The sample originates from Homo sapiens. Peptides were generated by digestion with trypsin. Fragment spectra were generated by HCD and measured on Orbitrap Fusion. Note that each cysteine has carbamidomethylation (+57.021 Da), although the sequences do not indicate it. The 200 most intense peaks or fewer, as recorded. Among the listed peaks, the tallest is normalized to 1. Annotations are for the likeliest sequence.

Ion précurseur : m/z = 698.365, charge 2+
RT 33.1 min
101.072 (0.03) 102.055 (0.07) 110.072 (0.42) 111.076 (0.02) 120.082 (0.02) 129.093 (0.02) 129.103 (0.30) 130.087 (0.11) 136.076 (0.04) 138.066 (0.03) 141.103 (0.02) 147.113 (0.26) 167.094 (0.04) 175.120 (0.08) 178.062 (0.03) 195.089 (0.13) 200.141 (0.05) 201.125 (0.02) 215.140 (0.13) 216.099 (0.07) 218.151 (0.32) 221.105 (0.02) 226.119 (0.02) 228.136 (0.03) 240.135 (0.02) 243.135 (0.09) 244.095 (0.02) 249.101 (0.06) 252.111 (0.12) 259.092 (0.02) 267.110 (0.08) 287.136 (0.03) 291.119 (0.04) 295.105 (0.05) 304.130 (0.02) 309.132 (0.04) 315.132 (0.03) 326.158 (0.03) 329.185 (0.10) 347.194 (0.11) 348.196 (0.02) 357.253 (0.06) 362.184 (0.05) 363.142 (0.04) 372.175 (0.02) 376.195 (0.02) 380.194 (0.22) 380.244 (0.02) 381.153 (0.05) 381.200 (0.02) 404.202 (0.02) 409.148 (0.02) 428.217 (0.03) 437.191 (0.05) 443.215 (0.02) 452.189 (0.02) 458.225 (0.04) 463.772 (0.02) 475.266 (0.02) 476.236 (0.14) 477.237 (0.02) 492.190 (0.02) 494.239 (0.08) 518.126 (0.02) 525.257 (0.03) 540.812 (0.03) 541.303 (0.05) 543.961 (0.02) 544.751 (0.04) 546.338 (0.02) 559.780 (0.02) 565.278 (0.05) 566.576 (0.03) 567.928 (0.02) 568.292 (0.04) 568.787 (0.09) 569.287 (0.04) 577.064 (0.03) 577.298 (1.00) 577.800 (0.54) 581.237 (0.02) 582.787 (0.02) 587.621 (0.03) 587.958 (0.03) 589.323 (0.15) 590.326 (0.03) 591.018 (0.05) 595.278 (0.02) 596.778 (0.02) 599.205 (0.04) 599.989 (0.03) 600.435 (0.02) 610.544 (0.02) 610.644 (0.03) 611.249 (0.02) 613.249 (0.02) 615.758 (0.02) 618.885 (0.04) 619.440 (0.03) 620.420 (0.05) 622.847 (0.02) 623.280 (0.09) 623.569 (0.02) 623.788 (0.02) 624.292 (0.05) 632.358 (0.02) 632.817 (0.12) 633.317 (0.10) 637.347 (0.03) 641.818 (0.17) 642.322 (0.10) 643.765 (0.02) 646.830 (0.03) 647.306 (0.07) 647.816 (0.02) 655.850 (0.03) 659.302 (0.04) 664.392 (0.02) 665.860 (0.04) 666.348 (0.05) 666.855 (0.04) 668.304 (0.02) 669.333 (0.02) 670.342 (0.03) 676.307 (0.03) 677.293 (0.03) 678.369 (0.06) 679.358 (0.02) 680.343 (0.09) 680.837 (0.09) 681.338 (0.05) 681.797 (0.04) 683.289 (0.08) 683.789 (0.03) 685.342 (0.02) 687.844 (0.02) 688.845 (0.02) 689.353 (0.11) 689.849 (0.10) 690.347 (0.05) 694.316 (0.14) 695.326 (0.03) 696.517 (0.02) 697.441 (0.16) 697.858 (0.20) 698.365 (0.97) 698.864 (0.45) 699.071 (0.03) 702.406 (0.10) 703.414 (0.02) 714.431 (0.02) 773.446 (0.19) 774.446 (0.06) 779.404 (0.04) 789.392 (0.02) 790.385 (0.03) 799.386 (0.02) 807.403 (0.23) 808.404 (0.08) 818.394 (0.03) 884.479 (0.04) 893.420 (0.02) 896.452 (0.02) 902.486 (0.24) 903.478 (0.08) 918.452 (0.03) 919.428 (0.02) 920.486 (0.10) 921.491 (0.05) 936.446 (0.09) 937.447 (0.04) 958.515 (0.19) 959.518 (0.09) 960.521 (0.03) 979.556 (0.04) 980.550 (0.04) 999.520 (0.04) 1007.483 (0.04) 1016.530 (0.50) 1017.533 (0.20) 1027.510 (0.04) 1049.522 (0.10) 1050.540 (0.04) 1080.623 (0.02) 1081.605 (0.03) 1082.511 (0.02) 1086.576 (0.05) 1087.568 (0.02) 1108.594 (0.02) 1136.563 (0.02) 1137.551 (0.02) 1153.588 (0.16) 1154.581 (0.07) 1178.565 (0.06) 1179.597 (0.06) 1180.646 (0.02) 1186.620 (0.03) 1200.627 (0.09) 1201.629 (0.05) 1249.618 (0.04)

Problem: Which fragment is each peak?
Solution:
147.113	y1 +K
218.151	y2 +A
347.194	y3 +E
476.236	y4 +E
589.323	y5 +L
702.406	y6 +L
773.446	y7 +A
902.486	y8 +E
1016.530	y9 +N
1153.588	y10 +H
577.298	y10++
641.818	y11++ +E
243.135	b2 +IE
380.194	b3 +H
494.239	b4 +N
623.280	b5 +E
694.316	b6 +A
807.403	b7 +L
404.202	b7++
920.486	b8 +L
1049.522	b9 +E
1178.565	b10 +E
1249.618	b11 +A
129.103	y1-H2O
130.087	y1-NH3
200.141	y2-H2O
201.125	y2-NH3
329.185	y3-H2O
458.225	y4-H2O
884.479	y8-H2O
1136.563	y10-NH3
568.292	y10-H2O++
568.787	y10-NH3++
632.817	y11-H2O++
362.184	b3-H2O
676.307	b6-H2O
677.293	b6-NH3
789.392	b7-H2O
215.140	a2
779.404	a7
689.353	precursor-H2O++
698.365	precursor++
216.099	NE-CO internal
244.095	NE internal
249.101	EH-H2O internal
252.111	HN internal
259.092	EE internal
267.110	EH internal
315.132	NEA internal
363.142	EHN-H2O internal
372.175	LEE internal
381.153	EHN internal
428.217	NEAL internal
443.215	LEEA internal
452.189	HNEA internal
102.055	E immonium
110.072	H immonium
111.076	H immonium isotope
348.196	y3 isotope
381.200	b3 isotope
477.237	y4 isotope
569.287	y10-NH3++ isotope
577.800	y10++ isotope
590.326	y5 isotope
633.317	y11-H2O++ isotope
642.322	y11++ isotope
689.849	precursor-H2O++ isotope
690.347	precursor-H2O++ 2nd isotope
695.326	b6 isotope
698.864	precursor++ isotope
703.414	y6 isotope
774.446	y7 isotope
808.404	b7 isotope
921.491	b8 isotope
1017.533	y9 isotope

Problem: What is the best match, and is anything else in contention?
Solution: IEHNEALLEEAK
How sure: very strong

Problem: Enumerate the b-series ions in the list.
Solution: b2, b3, b4, b5, b6, b7, b8, b9, b10 and b11.

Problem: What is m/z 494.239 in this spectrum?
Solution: m/z 494.239: b4, the first 4 residues (IEHN), charge 1+.

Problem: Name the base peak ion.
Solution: You are looking at y10++ at m/z 577.298, which corresponds to the last 10 residues (HNEALLEEAK), charge 2+.